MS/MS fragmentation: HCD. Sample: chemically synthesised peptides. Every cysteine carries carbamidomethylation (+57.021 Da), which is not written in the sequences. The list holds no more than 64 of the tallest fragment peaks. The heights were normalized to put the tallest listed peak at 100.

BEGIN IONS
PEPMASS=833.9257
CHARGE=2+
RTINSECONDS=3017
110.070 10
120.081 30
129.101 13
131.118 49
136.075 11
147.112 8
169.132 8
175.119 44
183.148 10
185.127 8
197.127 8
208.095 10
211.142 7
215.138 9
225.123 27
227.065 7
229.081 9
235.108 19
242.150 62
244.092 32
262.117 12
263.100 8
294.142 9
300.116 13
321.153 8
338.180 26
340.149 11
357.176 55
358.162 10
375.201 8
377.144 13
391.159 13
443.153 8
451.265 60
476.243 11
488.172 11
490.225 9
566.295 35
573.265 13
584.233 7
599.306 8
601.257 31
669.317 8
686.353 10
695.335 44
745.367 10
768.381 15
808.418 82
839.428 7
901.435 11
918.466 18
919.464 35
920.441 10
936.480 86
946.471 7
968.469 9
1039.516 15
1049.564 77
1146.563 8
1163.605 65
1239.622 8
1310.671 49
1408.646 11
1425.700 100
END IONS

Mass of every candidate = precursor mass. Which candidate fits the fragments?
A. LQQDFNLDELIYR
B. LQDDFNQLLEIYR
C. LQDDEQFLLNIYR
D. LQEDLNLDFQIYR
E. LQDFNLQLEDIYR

Answer: E

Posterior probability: 99%
Ion assignments: imm(F) at 120.081, imm(Y) at 136.075, y1 at 175.119, b2-NH3 at 225.123, internal DF-CO at 235.108, b2 at 242.150, internal QD at 244.092, internal FN at 262.117, internal DF at 263.100, y2-NH3 at 321.153, y2 at 338.180, b3-NH3 at 340.149, b3 at 357.176, internal LED at 358.162, internal FNL at 375.201, internal DFN at 377.144, internal QDF at 391.159, y3 at 451.265, internal DFNL at 490.225, y4 at 566.295, b5-NH3 at 601.257, y5 at 695.335, y12-H2O++ at 768.381, y6 at 808.418, y7-H2O at 918.466, y7 at 936.480, y8 at 1049.564, y9 at 1163.605, y10 at 1310.671, y11 at 1425.700